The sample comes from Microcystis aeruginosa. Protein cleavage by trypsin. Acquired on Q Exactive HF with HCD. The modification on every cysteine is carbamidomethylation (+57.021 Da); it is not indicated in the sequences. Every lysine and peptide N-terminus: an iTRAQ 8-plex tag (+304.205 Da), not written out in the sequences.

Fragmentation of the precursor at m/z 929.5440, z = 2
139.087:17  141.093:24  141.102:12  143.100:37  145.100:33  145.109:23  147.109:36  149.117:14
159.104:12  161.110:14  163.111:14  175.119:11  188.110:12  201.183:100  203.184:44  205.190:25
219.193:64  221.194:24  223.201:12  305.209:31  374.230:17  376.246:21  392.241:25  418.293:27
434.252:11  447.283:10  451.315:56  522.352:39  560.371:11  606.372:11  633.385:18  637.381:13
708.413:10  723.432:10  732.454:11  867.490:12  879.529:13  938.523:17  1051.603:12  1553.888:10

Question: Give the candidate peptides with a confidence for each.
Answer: STLFNALVAN(deam)AK
Assignment confidence: firm

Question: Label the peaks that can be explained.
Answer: 451.315 [y1] | 522.352 [y2] | 637.381 [y3] | 708.413 [y4] | 392.241 [b1] | 606.372 [b3] | 867.490 [b5] | 938.523 [b6] | 1051.603 [b7] | 305.209 [tag ion]

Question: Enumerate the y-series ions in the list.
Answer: y1, y2, y3 and y4.

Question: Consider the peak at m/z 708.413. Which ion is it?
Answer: Peak at m/z 708.413, assigned y4: the last 4 residues (ANAK), charge 1+.

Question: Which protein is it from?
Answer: Ribosome-binding ATPase YchF (ychF, B0JHK9), residues 15 to 26.

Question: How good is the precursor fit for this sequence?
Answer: The error is -4.7 ppm, given a calculated m/z of 929.5483.